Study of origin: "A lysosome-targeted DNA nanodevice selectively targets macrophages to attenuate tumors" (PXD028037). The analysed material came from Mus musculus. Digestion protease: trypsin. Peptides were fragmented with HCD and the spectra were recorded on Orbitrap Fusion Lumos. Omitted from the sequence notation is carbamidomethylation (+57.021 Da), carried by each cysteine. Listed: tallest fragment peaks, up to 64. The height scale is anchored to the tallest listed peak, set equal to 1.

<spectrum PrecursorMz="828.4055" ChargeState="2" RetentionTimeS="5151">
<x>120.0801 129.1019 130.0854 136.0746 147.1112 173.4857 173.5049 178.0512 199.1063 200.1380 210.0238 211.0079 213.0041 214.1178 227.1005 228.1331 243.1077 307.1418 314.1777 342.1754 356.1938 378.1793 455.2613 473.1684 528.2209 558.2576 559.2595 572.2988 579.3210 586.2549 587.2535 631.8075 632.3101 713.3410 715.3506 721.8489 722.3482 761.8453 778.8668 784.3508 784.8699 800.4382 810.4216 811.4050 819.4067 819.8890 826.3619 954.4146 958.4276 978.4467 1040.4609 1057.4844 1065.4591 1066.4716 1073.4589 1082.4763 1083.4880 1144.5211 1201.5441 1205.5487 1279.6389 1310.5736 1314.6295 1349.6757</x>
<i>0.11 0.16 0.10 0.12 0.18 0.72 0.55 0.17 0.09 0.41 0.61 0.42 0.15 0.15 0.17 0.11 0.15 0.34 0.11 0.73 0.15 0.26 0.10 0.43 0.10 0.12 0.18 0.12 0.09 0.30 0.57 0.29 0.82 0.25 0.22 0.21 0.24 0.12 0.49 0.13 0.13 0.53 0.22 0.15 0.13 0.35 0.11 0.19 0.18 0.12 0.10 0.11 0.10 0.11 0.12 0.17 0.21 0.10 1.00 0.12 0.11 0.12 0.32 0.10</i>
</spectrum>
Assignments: [(147.1112, "y1 +K"), (307.1418, "y2 +C"), (378.1793, "y3 +A"), (958.4276, "y8"), (1057.4844, "y9 +V"), (1144.5211, "y10 +S"), (1201.5441, "y11 +G"), (1314.6295, "y12 +I"), (721.8489, "y13++ +Q"), (778.8668, "y14++ +N"), (214.1178, "b2 +VN"), (342.1754, "b3 +Q"), (455.2613, "b4 +I"), (129.1019, "y1-H2O"), (130.0854, "y1-NH3"), (1040.4609, "y9-NH3"), (713.3410, "y13-NH3++"), (314.1777, "a3"), (819.8890, "precursor-NH3++"), (356.1938, "int NQI"), (722.3482, "y13++ iso1")]
Potential peptides: {"VNQIGSVTESLQACK + a sodium ion in place of a proton (+21.982 Da) (site open)": 0.45, "VNQIGSVTESIQACK, carrying a sodium ion in place of a proton (+21.982 Da) at an undetermined site": 0.45}
The I/L forms fit the peaks equally well.
Observed mass: 1654.796 Da